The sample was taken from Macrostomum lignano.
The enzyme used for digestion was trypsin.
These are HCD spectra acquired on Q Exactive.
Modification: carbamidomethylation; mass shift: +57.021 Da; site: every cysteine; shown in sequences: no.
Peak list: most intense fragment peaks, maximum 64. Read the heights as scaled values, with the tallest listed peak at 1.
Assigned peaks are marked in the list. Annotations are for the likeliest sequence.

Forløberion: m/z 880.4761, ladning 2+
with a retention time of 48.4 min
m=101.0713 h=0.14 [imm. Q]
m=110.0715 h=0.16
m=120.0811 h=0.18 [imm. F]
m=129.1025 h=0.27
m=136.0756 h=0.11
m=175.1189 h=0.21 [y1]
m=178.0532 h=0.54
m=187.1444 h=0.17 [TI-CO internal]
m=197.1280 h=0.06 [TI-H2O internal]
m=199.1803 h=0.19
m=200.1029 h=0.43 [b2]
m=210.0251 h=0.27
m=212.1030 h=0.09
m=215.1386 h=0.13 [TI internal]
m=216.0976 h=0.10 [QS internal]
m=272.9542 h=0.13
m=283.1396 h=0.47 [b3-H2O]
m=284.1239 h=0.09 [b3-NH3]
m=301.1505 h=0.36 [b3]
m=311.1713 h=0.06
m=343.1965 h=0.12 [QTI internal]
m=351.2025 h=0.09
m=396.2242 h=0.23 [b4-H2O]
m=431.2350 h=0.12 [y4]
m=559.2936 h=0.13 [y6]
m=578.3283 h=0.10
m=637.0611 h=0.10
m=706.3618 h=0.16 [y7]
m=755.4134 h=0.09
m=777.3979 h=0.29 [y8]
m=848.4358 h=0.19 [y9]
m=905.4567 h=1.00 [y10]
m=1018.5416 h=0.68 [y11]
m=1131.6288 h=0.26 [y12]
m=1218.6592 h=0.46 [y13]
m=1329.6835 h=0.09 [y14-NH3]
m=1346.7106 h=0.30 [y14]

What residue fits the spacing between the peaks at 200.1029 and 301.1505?
The interval measures 101.0476 and matches threonine (T), residue mass 101.0477.

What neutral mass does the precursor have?
Applying (m/z − 1.00728) × 2 yields 1758.938 Da.

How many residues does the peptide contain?
Peptide length = 18 residues.

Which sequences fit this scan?
1) AQTIQSLIGAAFGAAGQR	0.99

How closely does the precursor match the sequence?
Calc. m/z 880.4761, error 0.0 ppm.

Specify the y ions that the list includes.
y1, y4, y6, y7, y8, y9, y10, y11, y12, y13 and y14.